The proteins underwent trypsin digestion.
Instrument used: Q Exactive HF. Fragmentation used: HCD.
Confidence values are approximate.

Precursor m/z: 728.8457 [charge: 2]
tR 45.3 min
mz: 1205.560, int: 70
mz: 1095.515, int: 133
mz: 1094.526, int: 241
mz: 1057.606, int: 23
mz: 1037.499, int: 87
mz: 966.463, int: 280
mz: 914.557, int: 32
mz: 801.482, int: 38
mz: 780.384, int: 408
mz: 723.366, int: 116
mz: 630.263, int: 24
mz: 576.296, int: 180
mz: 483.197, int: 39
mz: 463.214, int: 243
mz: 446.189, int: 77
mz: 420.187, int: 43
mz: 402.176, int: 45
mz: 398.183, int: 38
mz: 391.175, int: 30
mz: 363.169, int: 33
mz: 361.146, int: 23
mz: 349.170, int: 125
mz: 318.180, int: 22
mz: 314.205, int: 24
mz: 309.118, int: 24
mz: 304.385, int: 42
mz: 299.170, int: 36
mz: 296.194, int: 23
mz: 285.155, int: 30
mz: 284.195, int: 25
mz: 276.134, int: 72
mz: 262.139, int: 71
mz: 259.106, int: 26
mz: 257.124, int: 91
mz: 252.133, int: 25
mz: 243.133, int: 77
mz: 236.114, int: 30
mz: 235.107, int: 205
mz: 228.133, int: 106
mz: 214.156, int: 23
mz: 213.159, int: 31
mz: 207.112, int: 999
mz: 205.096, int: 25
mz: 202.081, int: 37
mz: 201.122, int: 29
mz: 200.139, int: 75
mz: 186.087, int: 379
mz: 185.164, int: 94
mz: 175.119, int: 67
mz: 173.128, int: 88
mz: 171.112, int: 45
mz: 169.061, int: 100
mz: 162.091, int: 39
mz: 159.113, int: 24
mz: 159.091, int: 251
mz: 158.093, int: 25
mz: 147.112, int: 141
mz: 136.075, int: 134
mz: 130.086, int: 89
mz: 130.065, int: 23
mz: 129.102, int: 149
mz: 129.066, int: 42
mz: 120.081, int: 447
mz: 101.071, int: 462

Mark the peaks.
147.112 → y(1) +K
262.139 → y(2) +D
349.170 → y(3) +S
463.214 → y(4) +N
576.296 → y(5) +L
723.366 → y(6) +F
780.384 → y(7) +G
966.463 → y(8) +W
1037.499 → y(9) +A
1094.526 → y(10) +G
235.107 → b(2) +SF
363.169 → b(3) +Q
420.187 → b(4) +G
129.102 → y(1)-H2O
130.086 → y(1)-NH3
446.189 → y(4)-NH3
1205.560 → y(11)-NH3
402.176 → b(4)-H2O
207.112 → a(2)
129.066 → internal GA
158.093 → internal QG-CO
186.087 → internal QG
200.139 → internal LN-CO
202.081 → internal NS
205.096 → internal GF
228.133 → internal LN
257.124 → internal QGA
276.134 → internal FQ
318.180 → internal GFL
391.175 → internal WGF
101.071 → immonium Q
120.081 → immonium F
159.091 → immonium W

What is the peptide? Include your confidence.
1. SFQGAWGFLNSDK, firm, 99%